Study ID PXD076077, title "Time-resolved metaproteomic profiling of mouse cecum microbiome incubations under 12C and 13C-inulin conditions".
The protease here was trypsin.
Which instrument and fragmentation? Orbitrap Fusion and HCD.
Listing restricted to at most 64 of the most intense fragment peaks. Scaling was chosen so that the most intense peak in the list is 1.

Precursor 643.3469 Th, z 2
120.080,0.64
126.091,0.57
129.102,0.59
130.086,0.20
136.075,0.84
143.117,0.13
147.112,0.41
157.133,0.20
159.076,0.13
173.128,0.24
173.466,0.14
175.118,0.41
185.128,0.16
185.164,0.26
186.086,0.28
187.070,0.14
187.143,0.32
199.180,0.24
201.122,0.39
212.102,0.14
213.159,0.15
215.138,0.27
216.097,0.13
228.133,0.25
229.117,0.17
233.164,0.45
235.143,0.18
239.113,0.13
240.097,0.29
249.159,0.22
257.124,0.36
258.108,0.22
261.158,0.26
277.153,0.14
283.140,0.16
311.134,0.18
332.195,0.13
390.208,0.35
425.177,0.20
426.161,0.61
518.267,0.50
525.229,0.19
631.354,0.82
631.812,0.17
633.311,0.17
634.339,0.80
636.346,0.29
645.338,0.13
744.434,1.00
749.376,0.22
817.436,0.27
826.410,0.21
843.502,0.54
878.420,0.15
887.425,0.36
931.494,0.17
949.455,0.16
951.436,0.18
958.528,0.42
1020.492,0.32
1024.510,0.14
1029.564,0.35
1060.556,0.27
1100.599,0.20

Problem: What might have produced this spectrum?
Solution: QGAADVLLQSQR [99%]

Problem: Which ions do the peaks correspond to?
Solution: 175.12: y1; 390.21: y3; 518.27: y4; 631.35: y5; 744.43: y6; 843.50: y7; 958.53: y8; 1029.56: y9; 1100.60: y10; 186.09: b2; 257.12: b3; 239.11: b3-H2O; 240.10: b3-NH3; 311.13: b4-NH3; 425.18: b5-H2O; 426.16: b5-NH3; 525.23: b6-NH3; 634.34: p-H2O++; 258.11: internal AAD

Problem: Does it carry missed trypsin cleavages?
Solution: Missed sites: 0.

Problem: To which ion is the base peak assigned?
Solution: m/z 744.434 represents y6, namely the last 6 residues (LLQSQR), charge 1+.